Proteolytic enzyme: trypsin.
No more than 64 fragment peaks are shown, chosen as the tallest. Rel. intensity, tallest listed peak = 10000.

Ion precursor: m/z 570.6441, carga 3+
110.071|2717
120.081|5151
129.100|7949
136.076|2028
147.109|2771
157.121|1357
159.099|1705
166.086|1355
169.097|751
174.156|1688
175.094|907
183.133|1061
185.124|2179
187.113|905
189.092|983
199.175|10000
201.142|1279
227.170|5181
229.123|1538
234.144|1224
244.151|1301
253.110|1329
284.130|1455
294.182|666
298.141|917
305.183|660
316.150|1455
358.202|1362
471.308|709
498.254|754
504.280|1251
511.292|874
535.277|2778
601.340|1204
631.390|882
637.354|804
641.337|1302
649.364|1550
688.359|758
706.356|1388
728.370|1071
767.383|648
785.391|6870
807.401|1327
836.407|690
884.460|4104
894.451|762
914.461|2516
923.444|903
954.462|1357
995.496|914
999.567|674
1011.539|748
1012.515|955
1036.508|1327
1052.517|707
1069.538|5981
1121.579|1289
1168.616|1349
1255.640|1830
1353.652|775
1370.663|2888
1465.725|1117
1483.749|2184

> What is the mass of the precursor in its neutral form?
1708.910 Da, the result of (m/z minus 1.00728) times 3.

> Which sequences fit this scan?
LLIDSVGQVGSHAQASK (99%)

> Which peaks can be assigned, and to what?
234.144 y(2), 305.183 y(3), 504.280 y(5), 641.337 y(6), 728.370 y(7), 785.391 y(8), 884.460 y(9), 1012.515 y(10), 1069.538 y(11), 535.277 y(11)++, 1168.616 y(12), 1255.640 y(13), 1370.663 y(14), 1483.749 y(15), 767.383 y(8)-H2O, 995.496 y(10)-NH3, 498.254 y(10)-NH3++, 1052.517 y(11)-NH3, 1353.652 y(14)-NH3, 1465.725 y(15)-H2O, 298.141 internal IDS-H2O, 316.150 internal IDS, 110.071 Imm-H

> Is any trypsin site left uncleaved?
No missed cleavages.

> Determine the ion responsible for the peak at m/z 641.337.
m/z 641.337 is assigned as y(6), that is, the last 6 residues (HAQASK), charge 1+.

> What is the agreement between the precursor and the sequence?
The calculated m/z comes out at 570.6442, for an error of -0.2 ppm.

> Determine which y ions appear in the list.
y2, y3, y5, y6, y7, y8, y9, y10, y11, y12, y13, y14 and y15.